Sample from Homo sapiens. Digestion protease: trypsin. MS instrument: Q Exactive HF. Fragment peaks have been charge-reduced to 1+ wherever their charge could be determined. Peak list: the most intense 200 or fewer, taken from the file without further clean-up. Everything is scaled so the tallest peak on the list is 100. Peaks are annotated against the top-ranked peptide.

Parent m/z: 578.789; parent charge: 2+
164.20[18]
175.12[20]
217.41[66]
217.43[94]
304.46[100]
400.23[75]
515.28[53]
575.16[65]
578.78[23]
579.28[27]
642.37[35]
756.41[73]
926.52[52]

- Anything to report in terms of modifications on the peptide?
  No.

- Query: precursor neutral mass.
  1155.563 Da, obtained as 2 × (m/z − 1.00728).

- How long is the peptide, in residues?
  Residue count: 10.

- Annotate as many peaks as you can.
  175.12 y1+; 400.23 y3+; 642.37 y5+; 756.41 y6+; 926.52 y8+

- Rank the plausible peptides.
  DDGLNNKPQR
Reliability: 99%

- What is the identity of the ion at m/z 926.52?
  It is y8+ at m/z 926.52: the last 8 residues (GLNNKPQR), charge 1+.

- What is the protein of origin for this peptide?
  MAX gene-associated protein (MGA, Q8IWI9), residues 260 to 269.

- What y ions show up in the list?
  y1, y3, y5, y6 and y8.